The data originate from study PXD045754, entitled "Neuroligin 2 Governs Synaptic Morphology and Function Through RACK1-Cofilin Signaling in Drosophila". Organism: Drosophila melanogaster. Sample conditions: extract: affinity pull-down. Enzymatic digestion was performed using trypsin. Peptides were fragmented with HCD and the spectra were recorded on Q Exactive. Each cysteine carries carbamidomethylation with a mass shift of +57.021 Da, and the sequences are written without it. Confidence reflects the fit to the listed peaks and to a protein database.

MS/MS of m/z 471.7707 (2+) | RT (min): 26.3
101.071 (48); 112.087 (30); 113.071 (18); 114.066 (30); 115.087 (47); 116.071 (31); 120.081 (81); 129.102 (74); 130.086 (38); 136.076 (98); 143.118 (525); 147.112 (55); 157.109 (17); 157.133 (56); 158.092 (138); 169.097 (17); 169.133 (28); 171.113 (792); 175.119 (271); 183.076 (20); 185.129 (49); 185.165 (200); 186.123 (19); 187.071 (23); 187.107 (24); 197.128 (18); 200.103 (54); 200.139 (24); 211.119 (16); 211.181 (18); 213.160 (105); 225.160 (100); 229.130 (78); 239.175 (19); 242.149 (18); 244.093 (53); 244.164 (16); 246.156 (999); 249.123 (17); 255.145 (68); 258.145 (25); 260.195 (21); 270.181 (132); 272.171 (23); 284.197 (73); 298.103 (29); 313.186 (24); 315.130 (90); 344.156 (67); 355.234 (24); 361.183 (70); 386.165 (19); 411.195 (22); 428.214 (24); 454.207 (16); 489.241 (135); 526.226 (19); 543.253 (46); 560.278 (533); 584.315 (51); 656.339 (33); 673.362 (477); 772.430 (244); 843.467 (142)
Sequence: VAVLAQDAR (prob. 0.99)
Mods: none
Elemental formula: C40H71N13O13
Precursor error: -2.7 ppm
Cleavages seen: 8 of 8
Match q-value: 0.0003
From protein: Laminin subunit gamma-1 (LanB2, P15215)
Observed mass: 941.527 Da
Peak assignments: 101.071 = immonium Q, 112.087 = immonium R-NH3, 143.118 = a2, 157.109 = y1-H2O, 157.133 = LA-CO internal, 158.092 = y1-NH3, 171.113 = b2, 175.119 = y1, 185.129 = LA internal, 185.165 = VL-CO internal, 187.071 = DA internal, 200.103 = AQ internal, 213.160 = VL internal, 229.130 = y2-NH3, 244.093 = QD internal, 246.156 = y2, 270.181 = b3, 284.197 = AVL internal, 313.186 = LAQ internal, 315.130 = AQD internal, 344.156 = y3-NH3, 355.234 = AVLA internal, 361.183 = y3, 386.165 = AQDA internal, 428.214 = LAQD internal, 489.241 = y4, 543.253 = y5-NH3, 560.278 = y5, 656.339 = y6-NH3, 673.362 = y6, 772.430 = y7, 843.467 = y8